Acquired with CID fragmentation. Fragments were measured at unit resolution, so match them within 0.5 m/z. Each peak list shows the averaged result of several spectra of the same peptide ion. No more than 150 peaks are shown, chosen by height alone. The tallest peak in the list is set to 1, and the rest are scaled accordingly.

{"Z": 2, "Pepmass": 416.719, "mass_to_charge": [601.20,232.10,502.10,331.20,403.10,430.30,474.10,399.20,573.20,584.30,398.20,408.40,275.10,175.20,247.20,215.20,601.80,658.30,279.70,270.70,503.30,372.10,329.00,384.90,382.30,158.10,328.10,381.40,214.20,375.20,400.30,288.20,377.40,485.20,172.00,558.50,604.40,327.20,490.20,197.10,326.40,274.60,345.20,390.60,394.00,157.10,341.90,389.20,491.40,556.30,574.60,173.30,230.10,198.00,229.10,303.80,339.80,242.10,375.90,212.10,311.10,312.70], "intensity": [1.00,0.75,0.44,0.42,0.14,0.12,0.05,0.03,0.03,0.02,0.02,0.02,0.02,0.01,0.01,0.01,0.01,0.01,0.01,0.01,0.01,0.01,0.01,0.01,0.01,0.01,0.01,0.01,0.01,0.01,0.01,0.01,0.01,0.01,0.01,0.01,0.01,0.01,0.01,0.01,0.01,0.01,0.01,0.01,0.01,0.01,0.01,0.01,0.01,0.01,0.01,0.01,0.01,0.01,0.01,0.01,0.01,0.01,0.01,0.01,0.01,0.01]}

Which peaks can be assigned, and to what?
- y2+ +GR, 232.10
- y3+ +V, 331.20
- y4+ +V, 430.30
- b3+ +E[-18.0106]YQ, 403.10
- b4+ +V, 502.10
- b5+ +V, 601.20
- b5-NH3+, 584.30
- a4+, 474.10
- a5+, 573.20
- b4+ 13C, 503.30

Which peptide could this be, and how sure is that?
1) E[-18.0106]YQVVGR (0.99)